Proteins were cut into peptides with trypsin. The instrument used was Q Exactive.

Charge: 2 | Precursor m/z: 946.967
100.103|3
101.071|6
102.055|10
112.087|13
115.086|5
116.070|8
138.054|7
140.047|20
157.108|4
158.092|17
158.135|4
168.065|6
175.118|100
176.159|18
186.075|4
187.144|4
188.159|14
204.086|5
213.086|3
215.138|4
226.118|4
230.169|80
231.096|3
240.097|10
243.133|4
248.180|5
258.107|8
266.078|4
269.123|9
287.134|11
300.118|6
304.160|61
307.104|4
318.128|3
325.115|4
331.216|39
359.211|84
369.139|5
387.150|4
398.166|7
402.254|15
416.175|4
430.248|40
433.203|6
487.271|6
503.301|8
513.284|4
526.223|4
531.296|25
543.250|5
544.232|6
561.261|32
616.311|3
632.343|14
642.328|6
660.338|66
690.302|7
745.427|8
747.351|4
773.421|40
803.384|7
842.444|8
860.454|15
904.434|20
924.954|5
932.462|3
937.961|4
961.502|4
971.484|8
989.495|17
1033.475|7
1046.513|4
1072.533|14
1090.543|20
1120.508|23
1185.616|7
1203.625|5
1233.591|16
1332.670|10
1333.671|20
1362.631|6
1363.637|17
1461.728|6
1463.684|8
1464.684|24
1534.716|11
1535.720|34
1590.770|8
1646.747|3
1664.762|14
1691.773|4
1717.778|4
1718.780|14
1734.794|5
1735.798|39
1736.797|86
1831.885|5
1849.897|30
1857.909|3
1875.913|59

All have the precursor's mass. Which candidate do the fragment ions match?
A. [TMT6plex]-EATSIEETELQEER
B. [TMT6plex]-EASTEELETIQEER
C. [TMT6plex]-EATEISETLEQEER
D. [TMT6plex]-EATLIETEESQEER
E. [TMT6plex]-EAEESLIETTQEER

Candidate C: [TMT6plex]-EATEISETLEQEER.

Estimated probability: 99%
Assigned peaks:
101.071: Q immonium
102.055: E immonium
112.087: R-NH3 immonium
157.108: y1-H2O
158.092: y1-NH3
175.118: y1
187.144: int. TL-CO
213.086: int. TE-H2O
215.138: int. TL
230.169: tag ion
231.096: int. TE
240.097: int. EQ-H2O
243.133: int. EI
258.107: int. EQ
287.134: y2-NH3
300.118: int. SET-H2O
304.160: y2
318.128: int. SET
331.216: a1
359.211: b1
369.139: int. EQE-H2O
387.150: int. EQE
402.254: a2
416.175: y3-NH3
430.248: b2
433.203: y3
503.301: a3
513.284: b3-H2O
531.296: b3
543.250: y4-H2O
544.232: y4-NH3
561.261: y4
632.343: a4
642.328: b4-H2O
660.338: b4
690.302: y5
745.427: a5
773.421: b5
803.384: y6
842.444: b6-H2O
860.454: b6
904.434: y7
937.961: prec-H2O++
961.502: a7
971.484: b7-H2O
989.495: b7
1033.475: y8
1072.533: b8-H2O
1090.543: b8
1120.508: y9
1185.616: b9-H2O
1203.625: b9
1233.591: y10
1332.670: b10
1362.631: y11
1463.684: y12
1534.716: y13